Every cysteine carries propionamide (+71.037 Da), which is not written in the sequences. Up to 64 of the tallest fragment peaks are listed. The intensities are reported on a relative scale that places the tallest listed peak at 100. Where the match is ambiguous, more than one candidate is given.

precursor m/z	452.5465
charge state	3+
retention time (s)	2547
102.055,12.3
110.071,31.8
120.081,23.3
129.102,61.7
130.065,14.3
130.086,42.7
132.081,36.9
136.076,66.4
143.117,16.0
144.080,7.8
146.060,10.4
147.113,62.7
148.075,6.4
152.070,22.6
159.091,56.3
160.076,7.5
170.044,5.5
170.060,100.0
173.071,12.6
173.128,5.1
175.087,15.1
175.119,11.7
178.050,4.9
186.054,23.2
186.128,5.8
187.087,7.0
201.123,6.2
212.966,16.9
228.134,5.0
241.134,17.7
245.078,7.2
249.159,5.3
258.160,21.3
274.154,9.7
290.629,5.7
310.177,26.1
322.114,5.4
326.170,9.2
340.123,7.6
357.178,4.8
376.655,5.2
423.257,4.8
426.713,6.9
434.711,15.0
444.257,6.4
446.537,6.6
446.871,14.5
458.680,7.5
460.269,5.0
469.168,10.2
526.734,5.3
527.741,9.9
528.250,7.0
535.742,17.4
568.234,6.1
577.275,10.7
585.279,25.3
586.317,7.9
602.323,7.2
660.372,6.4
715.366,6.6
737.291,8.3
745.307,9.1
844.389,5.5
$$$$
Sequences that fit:
* WVSDH[Oxidation]EYLYK [more likely than not]
Assigned peaks: 102.055 immonium E, 110.071 immonium H, 129.102 y(1)-H2O, 130.086 y(1)-NH3, 136.076 immonium Y, 147.113 y(1), 159.091 immonium W, 258.160 a(2), 310.177 y(2), 376.655 b(6)-H2O²⁺, 423.257 y(3), 434.711 y(6)²⁺, 446.537 precursor-H2O³⁺, 446.871 precursor-NH3³⁺, 526.734 y(8)-H2O²⁺, 535.742 y(8)²⁺, 585.279 y(9)²⁺, 586.317 y(4), 715.366 y(5)

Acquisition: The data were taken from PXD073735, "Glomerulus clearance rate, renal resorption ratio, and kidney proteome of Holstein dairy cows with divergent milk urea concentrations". The sample material stems from Bos taurus. The sample: strain: German Holstein; material: kidney cortex and medulla; medium: total mixed ration, 15% crude protein. The peptides come from proteins digested with trypsin. Instrument = Q Exactive HF.